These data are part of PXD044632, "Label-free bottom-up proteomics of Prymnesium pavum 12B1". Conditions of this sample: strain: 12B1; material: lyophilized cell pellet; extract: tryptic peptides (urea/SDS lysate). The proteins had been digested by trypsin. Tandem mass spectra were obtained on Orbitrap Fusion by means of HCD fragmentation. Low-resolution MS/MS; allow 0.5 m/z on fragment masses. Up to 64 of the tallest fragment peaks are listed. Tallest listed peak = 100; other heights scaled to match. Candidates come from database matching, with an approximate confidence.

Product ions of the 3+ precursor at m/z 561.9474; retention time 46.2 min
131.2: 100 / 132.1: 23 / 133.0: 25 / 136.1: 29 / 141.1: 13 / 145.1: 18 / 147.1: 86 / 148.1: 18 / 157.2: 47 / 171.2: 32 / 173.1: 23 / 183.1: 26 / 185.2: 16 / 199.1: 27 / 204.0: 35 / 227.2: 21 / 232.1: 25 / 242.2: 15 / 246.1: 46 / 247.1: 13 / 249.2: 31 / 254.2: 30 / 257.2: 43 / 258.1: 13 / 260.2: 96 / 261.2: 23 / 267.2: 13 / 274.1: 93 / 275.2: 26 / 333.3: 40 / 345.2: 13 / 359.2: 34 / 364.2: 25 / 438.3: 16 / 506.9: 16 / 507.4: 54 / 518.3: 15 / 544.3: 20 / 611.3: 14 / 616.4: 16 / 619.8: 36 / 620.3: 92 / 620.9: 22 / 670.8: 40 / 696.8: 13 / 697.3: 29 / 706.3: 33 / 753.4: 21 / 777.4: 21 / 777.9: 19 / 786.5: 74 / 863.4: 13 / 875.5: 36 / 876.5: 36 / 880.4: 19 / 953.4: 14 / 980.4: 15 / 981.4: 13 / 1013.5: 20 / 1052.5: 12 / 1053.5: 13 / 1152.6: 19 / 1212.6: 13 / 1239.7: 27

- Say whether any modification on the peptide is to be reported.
  Yes. On the peptide: carbamidomethylation on C2.

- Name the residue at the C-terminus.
  That is lysine (K).

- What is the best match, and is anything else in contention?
  1. LC[Carbamidomethyl]ATPEHGSDSAVVLK: secure

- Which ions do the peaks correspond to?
  m/z 147.1: y(1)
m/z 242.2: y(2)-H2O
m/z 246.1: a(2)
m/z 260.2: y(2)
m/z 274.1: b(2)
m/z 345.2: b(3)
m/z 359.2: y(3)
m/z 438.3: y(9)²⁺
m/z 506.9: y(10)²⁺
m/z 616.4: y(6)
m/z 619.8: y(12)²⁺
m/z 670.8: y(13)²⁺
m/z 706.3: y(14)²⁺
m/z 875.5: y(9)
m/z 953.4: b(9)

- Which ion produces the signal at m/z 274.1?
  m/z 274.1, ion b(2), the first 2 residues (LC), charge 1+.